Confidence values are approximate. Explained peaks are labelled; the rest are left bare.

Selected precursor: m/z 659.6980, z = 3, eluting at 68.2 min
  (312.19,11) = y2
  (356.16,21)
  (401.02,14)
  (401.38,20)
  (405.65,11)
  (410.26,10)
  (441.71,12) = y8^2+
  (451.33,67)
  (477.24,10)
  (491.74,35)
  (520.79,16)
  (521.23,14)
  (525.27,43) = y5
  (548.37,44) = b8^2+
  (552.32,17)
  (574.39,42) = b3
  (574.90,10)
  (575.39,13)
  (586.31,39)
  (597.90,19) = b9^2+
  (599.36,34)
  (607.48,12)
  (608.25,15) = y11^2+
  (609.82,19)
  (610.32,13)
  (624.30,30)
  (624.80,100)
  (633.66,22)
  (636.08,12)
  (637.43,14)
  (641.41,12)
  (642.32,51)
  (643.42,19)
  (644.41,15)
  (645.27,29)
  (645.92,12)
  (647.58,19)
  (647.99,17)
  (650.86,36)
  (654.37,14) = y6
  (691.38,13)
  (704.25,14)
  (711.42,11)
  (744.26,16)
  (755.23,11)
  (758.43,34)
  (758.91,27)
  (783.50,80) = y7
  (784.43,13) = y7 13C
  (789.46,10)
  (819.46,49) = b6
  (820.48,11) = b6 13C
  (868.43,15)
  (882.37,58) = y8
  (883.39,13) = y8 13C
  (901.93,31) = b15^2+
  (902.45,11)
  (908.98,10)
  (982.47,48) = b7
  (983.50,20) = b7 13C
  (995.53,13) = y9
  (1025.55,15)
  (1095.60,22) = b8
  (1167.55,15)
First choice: [+304.2071]-GLVSTGYLVEEGGVHR
Confidence: 99%
Theoretical neutral mass: 1976.0652 Da | Share of listed intensity explained: 37% | Backbone bonds with an ion: 10 of 15 | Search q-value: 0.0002 | From protein: Transcriptional regulator, IclR family (KY5_0318, A0A291Q1G9) | Protein positions: 51-66 | Taxon: Streptomyces formicae | Measured neutral mass: 1976.072 Da

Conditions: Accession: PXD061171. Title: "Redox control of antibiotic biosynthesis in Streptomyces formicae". Species: Streptomyces formicae. Conditions of this sample: material: whole-cell biomass; medium: SFM agar; time: 5 days growth. The peptides come from proteins digested with trypsin. Tandem mass spectra were obtained on Orbitrap Eclipse by means of CID fragmentation. Fragments were measured at unit resolution, so match them within 0.5 m/z.